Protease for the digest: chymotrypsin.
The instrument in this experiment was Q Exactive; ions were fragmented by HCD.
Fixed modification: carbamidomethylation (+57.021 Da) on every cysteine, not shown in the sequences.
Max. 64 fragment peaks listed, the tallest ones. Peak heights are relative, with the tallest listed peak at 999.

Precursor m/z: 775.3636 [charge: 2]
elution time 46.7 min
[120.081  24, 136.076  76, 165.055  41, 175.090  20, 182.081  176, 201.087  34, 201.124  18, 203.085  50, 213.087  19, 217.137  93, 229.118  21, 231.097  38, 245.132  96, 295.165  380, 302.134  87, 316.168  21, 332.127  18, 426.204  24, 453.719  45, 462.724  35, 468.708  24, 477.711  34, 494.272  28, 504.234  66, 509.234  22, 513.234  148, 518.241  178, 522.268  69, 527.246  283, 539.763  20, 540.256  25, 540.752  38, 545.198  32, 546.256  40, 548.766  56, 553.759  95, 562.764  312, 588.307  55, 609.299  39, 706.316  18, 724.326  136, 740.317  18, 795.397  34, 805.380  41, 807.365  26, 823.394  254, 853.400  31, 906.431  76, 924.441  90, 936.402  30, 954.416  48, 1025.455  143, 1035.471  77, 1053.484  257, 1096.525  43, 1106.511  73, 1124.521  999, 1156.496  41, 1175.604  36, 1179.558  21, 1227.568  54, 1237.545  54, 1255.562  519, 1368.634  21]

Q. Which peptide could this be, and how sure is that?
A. VGDLHSDVTEAMLY
Estimated confidence: secure, 99%

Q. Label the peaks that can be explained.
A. 182.081 [y1], 295.165 [y2], 426.204 [y3], 522.268 [b5], 609.299 [b6], 724.326 [b7], 823.394 [b8], 924.441 [b9], 462.724 [b9²⁺], 1053.484 [b10], 527.246 [b10²⁺], 1124.521 [b11], 562.764 [b11²⁺], 1255.562 [b12], 1368.634 [b13], 706.316 [b7-H2O], 805.380 [b8-H2O], 906.431 [b9-H2O], 453.719 [b9-H2O²⁺], 1035.471 [b10-H2O], 518.241 [b10-H2O²⁺], 1106.511 [b11-H2O], 553.759 [b11-H2O²⁺], 1237.545 [b12-H2O], 494.272 [a5], 795.397 [a8], 1096.525 [a11], 1227.568 [a12], 175.090 [int AM-CO], 201.087 [int EA], 201.124 [int VT], 203.085 [int AM], 213.087 [int TE-H2O], 217.137 [int ML-CO], 229.118 [int DL], 231.097 [int TE], 245.132 [int ML], 302.134 [int SDV], 316.168 [int AML], 332.127 [int EAM], 136.076 [imm Y]

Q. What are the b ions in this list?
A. b5, b6, b7, b8, b9, b10, b11, b12 and b13.